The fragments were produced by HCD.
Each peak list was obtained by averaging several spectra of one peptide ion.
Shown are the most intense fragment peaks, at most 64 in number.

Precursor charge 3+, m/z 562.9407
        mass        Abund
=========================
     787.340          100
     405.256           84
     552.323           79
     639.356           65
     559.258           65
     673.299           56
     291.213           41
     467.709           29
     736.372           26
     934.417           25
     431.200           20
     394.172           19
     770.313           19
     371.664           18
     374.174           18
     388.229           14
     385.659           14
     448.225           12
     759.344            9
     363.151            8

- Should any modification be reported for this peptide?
  Yes. On the peptide: an iTRAQ 4-plex tag on the N-terminus and an iTRAQ 4-plex tag on K12.

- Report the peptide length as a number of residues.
  Number of residues: 12.

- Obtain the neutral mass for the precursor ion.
  1685.800 Da, the result of (m/z minus 1.00728) times 3.

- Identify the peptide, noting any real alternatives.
  [iTRAQ4plex]-NDGQNNFNSFNK[iTRAQ4plex] (confidence 99%)

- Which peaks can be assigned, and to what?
  291.213 is y1 | 374.174 is b2 | 388.229 is y2-NH3 | 405.256 is y2 | 431.200 is b3 | 552.323 is y3 | 559.258 is b4 | 639.356 is y4 | 673.299 is b5 | 736.372 is y5-NH3 | 759.344 is a6 | 770.313 is b6-NH3 | 787.340 is b6 | 934.417 is b7

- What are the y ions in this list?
  y1, y2, y3 and y4.

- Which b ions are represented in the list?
  b2, b3, b4, b5, b6 and b7.

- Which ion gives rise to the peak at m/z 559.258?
  m/z 559.258 is b4: the first 4 residues (NDGQ), charge 1+.